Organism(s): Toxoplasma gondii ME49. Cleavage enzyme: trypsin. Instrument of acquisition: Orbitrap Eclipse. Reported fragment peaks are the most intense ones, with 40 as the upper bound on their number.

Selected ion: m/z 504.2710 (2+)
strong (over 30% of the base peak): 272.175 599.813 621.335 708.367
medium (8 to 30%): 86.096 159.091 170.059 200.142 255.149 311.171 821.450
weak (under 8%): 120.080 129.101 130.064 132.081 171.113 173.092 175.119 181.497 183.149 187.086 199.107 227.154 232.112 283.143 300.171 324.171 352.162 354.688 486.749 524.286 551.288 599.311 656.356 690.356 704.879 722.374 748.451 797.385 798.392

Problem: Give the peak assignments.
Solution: 175.119 y1, 524.286 y4, 621.335 y5, 311.171 y5^2, 708.367 y6, 354.688 y6^2, 821.450 y7, 300.171 b2, 690.356 y6-18, 272.175 a2, 86.096 Imm-L/I, 120.080 Imm-F, 159.091 Imm-W

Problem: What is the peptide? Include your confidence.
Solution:
1) WISPFTTR [very high, 99%]

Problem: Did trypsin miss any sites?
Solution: No.

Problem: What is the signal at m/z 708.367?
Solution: That's y6 at m/z 708.367, in other words the last 6 residues (SPFTTR), charge 1+.